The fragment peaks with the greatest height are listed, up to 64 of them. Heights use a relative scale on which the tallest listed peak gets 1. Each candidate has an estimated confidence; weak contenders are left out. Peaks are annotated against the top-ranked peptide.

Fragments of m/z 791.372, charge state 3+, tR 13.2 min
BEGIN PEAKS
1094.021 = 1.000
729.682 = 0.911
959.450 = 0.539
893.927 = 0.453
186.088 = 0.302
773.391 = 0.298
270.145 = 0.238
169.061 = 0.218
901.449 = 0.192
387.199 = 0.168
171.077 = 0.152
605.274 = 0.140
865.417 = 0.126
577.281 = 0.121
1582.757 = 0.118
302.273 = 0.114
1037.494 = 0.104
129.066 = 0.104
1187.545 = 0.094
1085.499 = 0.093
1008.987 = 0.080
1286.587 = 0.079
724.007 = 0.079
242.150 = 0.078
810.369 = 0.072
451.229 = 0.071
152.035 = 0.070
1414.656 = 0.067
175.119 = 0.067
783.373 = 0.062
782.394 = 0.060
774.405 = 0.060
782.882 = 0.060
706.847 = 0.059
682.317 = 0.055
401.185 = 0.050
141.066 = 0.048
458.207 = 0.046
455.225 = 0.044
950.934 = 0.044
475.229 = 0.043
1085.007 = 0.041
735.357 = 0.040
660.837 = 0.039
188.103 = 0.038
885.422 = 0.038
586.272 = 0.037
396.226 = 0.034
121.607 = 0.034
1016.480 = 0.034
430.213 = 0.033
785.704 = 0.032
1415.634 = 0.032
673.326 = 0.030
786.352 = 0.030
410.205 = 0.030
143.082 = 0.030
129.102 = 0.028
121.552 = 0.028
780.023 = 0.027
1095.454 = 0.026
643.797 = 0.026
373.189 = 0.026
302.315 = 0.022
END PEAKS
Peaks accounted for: 129.07 int. GA | 143.08 int. P(ox)G-CO | 169.06 b2-NH3 | 171.08 int. P(ox)G | 175.12 y1 | 186.09 b2 | 270.15 int. P(ox)GV | 387.20 y7^2 | 396.23 int. P(ox)GPK | 401.19 int. P(ox)GVM | 451.23 y9^2 | 455.23 b5 | 458.21 int. P(ox)GVMG | 475.23 y4 | 586.27 b6 | 605.27 int. P(ox)GVMGF | 706.85 y14^2 | 729.68 y22^3 | 735.36 y15^2 | 773.39 y7 | 782.88 y16-H2O^2 | 783.37 y16-NH3^2 | 785.70 prec-NH3^3 | 865.42 y17^2 | 885.42 y18-NH3^2 | 893.93 y18^2 | 901.45 y9 | 950.93 y19-NH3^2 | 959.45 y19^2 | 1008.99 y20^2 | 1016.48 y10 | 1037.49 y21^2 | 1085.01 y22-H2O^2 | 1085.50 y22-NH3^2 | 1094.02 y22^2 | 1187.55 y12 | 1582.76 y16
Matches:
  GQP(ox)GVMGFP(ox)GPKGNDGAP(ox)GKNGER (likely)

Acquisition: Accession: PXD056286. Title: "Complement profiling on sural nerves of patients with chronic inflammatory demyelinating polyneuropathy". Sample source (organism): Homo sapiens. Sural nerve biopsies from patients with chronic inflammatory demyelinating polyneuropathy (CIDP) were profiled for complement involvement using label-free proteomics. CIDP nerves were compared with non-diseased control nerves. Experimental condition: material: sural nerve. Proteolysis: trypsin. Instrument: Q Exactive HF (fragmentation by HCD).